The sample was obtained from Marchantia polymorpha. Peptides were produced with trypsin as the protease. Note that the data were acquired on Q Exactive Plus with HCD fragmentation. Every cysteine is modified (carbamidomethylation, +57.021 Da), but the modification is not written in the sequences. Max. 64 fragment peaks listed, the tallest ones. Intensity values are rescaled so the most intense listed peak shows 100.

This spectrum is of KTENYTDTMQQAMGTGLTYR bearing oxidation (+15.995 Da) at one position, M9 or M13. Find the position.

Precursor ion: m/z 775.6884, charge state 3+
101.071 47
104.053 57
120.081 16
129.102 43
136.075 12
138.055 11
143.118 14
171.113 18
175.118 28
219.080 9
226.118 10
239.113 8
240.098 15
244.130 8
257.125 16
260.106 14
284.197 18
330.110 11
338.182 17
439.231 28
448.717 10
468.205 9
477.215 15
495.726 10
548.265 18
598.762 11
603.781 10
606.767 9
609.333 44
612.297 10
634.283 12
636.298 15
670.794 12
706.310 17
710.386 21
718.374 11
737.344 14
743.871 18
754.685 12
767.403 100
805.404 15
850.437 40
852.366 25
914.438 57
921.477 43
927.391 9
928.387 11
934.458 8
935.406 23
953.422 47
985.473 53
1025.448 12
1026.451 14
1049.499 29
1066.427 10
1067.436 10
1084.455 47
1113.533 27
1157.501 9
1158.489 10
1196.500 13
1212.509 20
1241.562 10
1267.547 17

Position of the modification: M13. Written out: KTENYTDTMQQAM[Oxidation]GTGLTYR. What is seen for y8 at 914.438, y9 at 985.473 and b9 at 1084.455 fits M13 and does not fit M9.

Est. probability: 99%
Labelled peaks: 175.118: y1, 338.182: y2, 439.231: y3, 609.333: y5, 710.386: y6, 767.403: y7, 914.438: y8, 985.473: y9, 1113.533: y10, 636.298: b5, 737.344: b6, 852.366: b7, 953.422: b8, 477.215: b8(2+), 1084.455: b9, 1212.509: b10, 606.767: b10(2+), 670.794: b11(2+), 706.310: b12(2+), 850.437: y8-CH4SO, 448.717: y8-H2O(2+), 921.477: y9-CH4SO, 548.265: y10-H2O(2+), 612.297: y11-H2O(2+), 935.406: b8-H2O, 468.205: b8-H2O(2+), 1067.436: b9-NH3, 143.118: GL-CO internal, 171.113: GL internal, 219.080: AM[Oxidation] internal, 257.125: QQ internal, 260.106: MQ internal, 101.071: Imm-Q, 104.053: Imm-M, 136.075: Imm-Y